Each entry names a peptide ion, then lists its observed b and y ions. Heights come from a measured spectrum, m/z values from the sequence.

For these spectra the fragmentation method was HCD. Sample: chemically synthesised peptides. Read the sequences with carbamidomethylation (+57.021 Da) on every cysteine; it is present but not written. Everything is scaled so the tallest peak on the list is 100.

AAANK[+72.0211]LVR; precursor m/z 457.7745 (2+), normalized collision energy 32
143.081: 30.0 (b2), 175.119: 100.0 (y1), 214.119: 5.7 (b3), 274.187: 53.2 (y2), 321.184: 0.5 (b6^2)
328.162: 0.7 (b4), 351.219: 3.0 (y5^2), 370.719: 0.3 (b7^2), 386.737: 6.0 (y6^2), 387.271: 75.1 (y3)
528.278: 2.1 (b5), 587.388: 11.1 (y4), 641.362: 0.4 (b6), 701.430: 19.7 (y5), 740.430: 0.2 (b7)
772.468: 27.2 (y6), 843.505: 3.3 (y7)

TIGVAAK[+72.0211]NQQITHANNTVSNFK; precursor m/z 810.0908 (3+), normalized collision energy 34
147.113: 20.0 (y1), 215.139: 76.2 (b2), 272.160: 100.0 (b3), 294.181: 21.2 (y2), 371.229: 9.9 (b4)
408.224: 19.0 (y3), 414.235: 4.2 (b8^2), 442.266: 5.7 (b5), 495.256: 57.4 (y4), 566.281: 3.6 (y10^2)
594.325: 11.1 (y5), 616.805: 4.3 (y11^2), 695.372: 8.9 (y6), 737.376: 3.9 (y13^2), 801.405: 4.9 (y14^2)
809.415: 11.1 (y7), 810.429: 15.9 (b15^2), 858.427: 28.0 (y15^2), 923.458: 15.4 (y8), 958.485: 20.3 (y16^2)
994.003: 34.1 (y17^2), 994.495: 69.8 (y9), 1029.522: 32.4 (y18^2), 1107.567: 32.2 (y20^2), 1131.554: 31.7 (y10)
1232.602: 55.1 (y11), 1345.686: 21.2 (y12), 1473.745: 10.3 (y13), 1601.803: 4.1 (y14), 1715.846: 10.0 (y15)

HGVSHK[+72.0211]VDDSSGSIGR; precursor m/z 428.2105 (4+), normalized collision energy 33
173.116: 3.9 (y3^2), 175.119: 31.2 (y1), 195.088: 19.2 (b2), 216.632: 2.4 (y4^2), 232.140: 97.2 (y2)
259.627: 2.1 (b5^2), 294.156: 11.2 (b3), 311.491: 4.1 (b8^3), 345.224: 64.8 (y3), 359.685: 100.0 (b6^2)
381.188: 9.5 (b4), 409.219: 37.3 (b7^2), 432.257: 49.9 (y4), 466.733: 50.5 (b8^2), 489.278: 83.4 (y5)
518.247: 29.4 (b5), 524.246: 61.2 (b9^2), 567.762: 7.8 (b10^2), 576.310: 17.7 (y6), 596.794: 4.5 (y11^2)
663.342: 1.7 (y7), 718.363: 16.7 (b6), 817.432: 4.8 (b7), 932.458: 1.9 (b8), 1047.485: 3.1 (b9)

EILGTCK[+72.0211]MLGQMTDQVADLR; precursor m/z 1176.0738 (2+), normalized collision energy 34
175.119: 28.2 (y1), 243.134: 12.2 (b2), 288.203: 100.0 (y2), 403.230: 12.7 (y3), 474.267: 13.4 (y4)
573.336: 8.2 (y5), 701.394: 25.6 (y6), 816.421: 12.7 (y7), 874.434: 8.8 (b7), 917.469: 17.7 (y8)
1048.509: 14.9 (y9), 1233.589: 42.3 (y11), 1346.673: 22.9 (y12), 1477.714: 16.9 (y13), 1535.727: 25.8 (b13)

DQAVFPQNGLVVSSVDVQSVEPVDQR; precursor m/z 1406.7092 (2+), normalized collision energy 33
175.119: 11.4 (y1), 244.093: 51.1 (b2), 303.178: 100.0 (y2), 315.130: 94.3 (b3), 414.198: 33.5 (b4)
418.204: 5.4 (y3), 561.267: 4.5 (b5), 614.326: 51.9 (y5), 743.368: 23.4 (y6), 842.437: 7.8 (y7)
929.469: 16.5 (y8), 1057.527: 11.7 (y9), 1156.596: 20.4 (y10), 1271.623: 13.8 (y11), 1457.723: 4.5 (y13)
1544.755: 18.6 (y14), 1643.823: 13.1 (y15), 1742.892: 7.9 (y16)